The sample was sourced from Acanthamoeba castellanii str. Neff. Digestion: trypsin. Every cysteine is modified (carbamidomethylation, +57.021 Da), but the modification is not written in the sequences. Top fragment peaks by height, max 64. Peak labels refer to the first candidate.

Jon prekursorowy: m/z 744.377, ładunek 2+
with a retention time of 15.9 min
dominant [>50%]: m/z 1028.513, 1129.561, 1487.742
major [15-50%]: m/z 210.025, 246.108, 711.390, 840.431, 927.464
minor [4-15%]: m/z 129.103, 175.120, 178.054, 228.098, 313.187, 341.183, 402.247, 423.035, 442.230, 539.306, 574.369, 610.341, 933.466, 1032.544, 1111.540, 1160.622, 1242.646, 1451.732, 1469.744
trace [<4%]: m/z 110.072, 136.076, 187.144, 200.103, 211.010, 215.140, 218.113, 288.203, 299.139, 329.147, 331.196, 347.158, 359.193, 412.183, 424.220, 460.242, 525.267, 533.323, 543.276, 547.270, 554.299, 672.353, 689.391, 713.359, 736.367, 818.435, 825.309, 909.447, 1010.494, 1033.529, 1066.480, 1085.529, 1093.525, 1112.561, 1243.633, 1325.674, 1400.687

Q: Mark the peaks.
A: y10 = 1129.56, y9 = 1028.51, parent = 1487.74, y8 = 927.46, b3 = 246.11, y6 = 711.39, y7 = 840.43, y11 = 1242.65, b3-H2O = 228.10, y4 = 539.31, b4-H2O = 341.18, y5 = 610.34, y3 = 402.25, y1 = 175.12, y10-H2O = 1111.54, b5-H2O = 442.23, a4 = 331.20, b5 = 460.24, int(TI) = 215.14, int(TI-CO) = 187.14, y12-H2O = 1325.67, y9-H2O = 1010.49, b4 = 359.19, a3 = 218.11, y2 = 288.20, Imm-H = 110.07, b6-H2O = 543.28, y12(2+) = 672.35, y8-H2O = 909.45

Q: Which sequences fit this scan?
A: SGTITTSETAHNLR
Conf.: near certain
Alternative assignments: none in contention

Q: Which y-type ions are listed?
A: y1, y2, y3, y4, y5, y6, y7, y8, y9, y10, y11 and y12.

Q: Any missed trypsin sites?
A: The peptide contains none.